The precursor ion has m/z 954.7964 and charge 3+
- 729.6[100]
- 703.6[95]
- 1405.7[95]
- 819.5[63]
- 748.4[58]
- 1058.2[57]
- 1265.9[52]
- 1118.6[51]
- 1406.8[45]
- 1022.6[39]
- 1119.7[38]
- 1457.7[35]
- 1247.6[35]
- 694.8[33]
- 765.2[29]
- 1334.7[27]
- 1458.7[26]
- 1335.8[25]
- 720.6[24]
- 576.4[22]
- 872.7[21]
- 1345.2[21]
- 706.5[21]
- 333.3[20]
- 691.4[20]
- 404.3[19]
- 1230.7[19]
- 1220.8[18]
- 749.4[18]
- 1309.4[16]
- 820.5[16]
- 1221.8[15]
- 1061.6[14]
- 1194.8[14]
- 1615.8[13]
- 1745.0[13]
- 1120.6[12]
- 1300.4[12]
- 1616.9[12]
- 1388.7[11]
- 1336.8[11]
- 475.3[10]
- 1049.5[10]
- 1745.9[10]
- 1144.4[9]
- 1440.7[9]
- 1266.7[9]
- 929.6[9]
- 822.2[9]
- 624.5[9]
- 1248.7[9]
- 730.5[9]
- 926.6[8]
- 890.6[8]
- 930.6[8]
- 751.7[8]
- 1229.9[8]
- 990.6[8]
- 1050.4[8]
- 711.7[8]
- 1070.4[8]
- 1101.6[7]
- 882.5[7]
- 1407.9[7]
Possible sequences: {"(itraq8)-SEGQLNGETNAPIEGNQAGDTAASAR": "near certain, 99%"}
Mods: an iTRAQ 8-plex tag on the N-terminus
Elemental formula: C108[13C]7H188N37[15N]O47
Monoisotopic mass: 2861.3694 Da
Mass error: -0.7 ppm
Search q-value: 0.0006
Measured neutral mass: 2861.367 Da
Order not fixed by the main ion series: S1-Q4, L5-G7, P12-I13, N16-A18, A25-R26
Ions assigned:
- 729.6[100] <y15++>
- 703.6[95] <b11++>
- 1405.7[95] <b11+>
- 819.5[63] <y9+ or b5+>
- 748.4[58] <y8+>
- 1058.2[57] <b18++>
- 1265.9[52] <b23++>
- 1118.6[51] <y12+>
- 1406.8[45] <b11+ isotope>
- 1022.6[39] <y21++ or b17++>
- 1119.7[38] <unassigned>
- 1457.7[35] <y15+>
- 1247.6[35] <y13+>
- 694.8[33] <unassigned>
- 765.2[29] <y16++>
- 1334.7[27] <b10+>
- 1458.7[26] <y15+ isotope>
- 1335.8[25] <b10+ isotope>
- 720.6[24] <y15-H2O++>
- 576.4[22] <y6+>
- 872.7[21] <y18++>
- 1345.2[21] <unassigned>
- 706.5[21] <b4+>
- 333.3[20] <y3+>
- 691.4[20] <y7+>
- 404.3[19] <y4+>
- 1230.7[19] <unassigned>
- 1220.8[18] <unassigned>
- 749.4[18] <y8+ isotope>
- 1309.4[16] <b24++>
- 820.5[16] <unassigned>
- 1221.8[15] <unassigned>
- 1061.6[14] <y11+>
- 1194.8[14] <b21++>
- 1615.8[13] <b13+>
- 1745.0[13] <b14+>
- 1120.6[12] <unassigned>
- 1300.4[12] <b24-H2O++>
- 1616.9[12] <b13+ isotope>
- 1388.7[11] <b11-NH3+>
- 1336.8[11] <unassigned>
- 475.3[10] <y5+>
- 1049.5[10] <unassigned>
- 1745.9[10] <b14+ isotope>
- 1144.4[9] <b20++>
- 1440.7[9] <y15-NH3+>
- 1266.7[9] <unassigned>
- 929.6[9] <unassigned>
- 822.2[9] <y17++>
- 624.5[9] <y13++>
- 1248.7[9] <y13+ isotope>
- 730.5[9] <unassigned>
- 926.6[8] <unassigned>
- 890.6[8] <unassigned>
- 930.6[8] <unassigned>
- 751.7[8] <unassigned>
- 1229.9[8] <unassigned>
- 990.6[8] <b7+>
- 1050.4[8] <unassigned>
- 711.7[8] <unassigned>
- 1070.4[8] <unassigned>
- 1101.6[7] <unassigned>
- 882.5[7] <unassigned>
- 1407.9[7] <unassigned>

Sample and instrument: organism=Rattus rattus. The sample: material: INS-1E insulinoma cells; strain: INS-1E. Proteolysis was carried out with trypsin. Fragmentation: CID; instrument: LTQ Orbitrap Velos. Fragment tolerance: 0.5 m/z.